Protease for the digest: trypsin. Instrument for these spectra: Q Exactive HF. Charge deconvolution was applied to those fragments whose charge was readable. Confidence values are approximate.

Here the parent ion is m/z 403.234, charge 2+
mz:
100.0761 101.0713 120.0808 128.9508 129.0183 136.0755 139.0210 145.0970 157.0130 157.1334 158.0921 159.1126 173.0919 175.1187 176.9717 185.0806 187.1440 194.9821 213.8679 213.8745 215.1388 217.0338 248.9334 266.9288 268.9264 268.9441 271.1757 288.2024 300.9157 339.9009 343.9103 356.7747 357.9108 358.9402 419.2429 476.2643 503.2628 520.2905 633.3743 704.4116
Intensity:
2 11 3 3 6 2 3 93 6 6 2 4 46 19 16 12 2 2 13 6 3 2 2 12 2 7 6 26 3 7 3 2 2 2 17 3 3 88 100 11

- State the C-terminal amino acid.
  Arginine (R)

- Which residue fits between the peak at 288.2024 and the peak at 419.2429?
  The distance between the peaks is 131.0405, which fits the residue mass of methionine (M), 131.0405.

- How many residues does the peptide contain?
  7 amino acid residues.

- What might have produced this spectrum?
  1. TAITMLR (high, 99%)

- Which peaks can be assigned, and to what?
  a2 = 145.0970, y1-NH3 = 158.0921, b2 = 173.0919, y1 = 175.1187, int. IT-CO = 187.1440, int. IT = 215.1388, y2-NH3 = 271.1757, y2 = 288.2024, y3 = 419.2429, y4-NH3 = 503.2628, y4 = 520.2905, y5 = 633.3743, y6 = 704.4116